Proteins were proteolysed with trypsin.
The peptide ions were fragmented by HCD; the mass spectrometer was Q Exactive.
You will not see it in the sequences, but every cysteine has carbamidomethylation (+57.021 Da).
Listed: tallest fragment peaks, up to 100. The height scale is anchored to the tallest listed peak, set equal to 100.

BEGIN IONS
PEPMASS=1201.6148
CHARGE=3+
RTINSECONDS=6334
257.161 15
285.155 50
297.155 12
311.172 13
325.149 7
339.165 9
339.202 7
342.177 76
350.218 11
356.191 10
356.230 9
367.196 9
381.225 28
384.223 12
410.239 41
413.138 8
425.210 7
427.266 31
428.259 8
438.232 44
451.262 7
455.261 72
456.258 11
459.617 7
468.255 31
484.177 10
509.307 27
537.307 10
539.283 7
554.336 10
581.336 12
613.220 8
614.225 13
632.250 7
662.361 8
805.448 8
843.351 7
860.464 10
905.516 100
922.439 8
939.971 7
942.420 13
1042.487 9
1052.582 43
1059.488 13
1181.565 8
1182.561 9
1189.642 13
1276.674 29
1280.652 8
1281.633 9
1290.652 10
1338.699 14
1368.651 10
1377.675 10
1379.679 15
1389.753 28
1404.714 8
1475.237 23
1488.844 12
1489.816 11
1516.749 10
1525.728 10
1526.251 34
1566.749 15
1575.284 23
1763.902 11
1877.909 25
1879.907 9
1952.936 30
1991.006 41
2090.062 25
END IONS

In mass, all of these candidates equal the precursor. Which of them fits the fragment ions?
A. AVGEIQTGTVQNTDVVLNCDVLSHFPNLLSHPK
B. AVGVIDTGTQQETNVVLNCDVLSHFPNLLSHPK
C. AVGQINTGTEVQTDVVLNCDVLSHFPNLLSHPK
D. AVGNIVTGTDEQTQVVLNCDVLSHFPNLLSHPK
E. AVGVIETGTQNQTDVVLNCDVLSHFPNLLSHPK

D fits best. Totals of matched b and y ions: 13 for A, 13 for B, 14 for C, 16 for D and 13 for E.

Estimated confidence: 0.99
Ions assigned: 285.155 [internal GNI]; 325.149 [b(4)-NH3]; 339.202 [y(6)-NH3^2+]; 342.177 [b(4)]; 381.225 [y(3)]; 384.223 [internal VGNI]; 427.266 [a(5)]; 438.232 [b(5)-NH3]; 451.262 [internal LLSH]; 455.261 [b(5)]; 468.255 [y(4)]; 537.307 [b(6)-NH3]; 554.336 [b(6)]; 581.336 [y(5)]; 662.361 [internal PNLLSH]; 905.516 [y(8)]; 1052.582 [y(9)]; 1189.642 [y(10)]; 1276.674 [y(11)]; 1389.753 [y(12)]; 1488.844 [y(13)]; 1516.749 [y(27)-NH3^2+]; 1763.902 [y(15)]; 1877.909 [y(16)]; 1991.006 [y(17)]; 2090.062 [y(18)]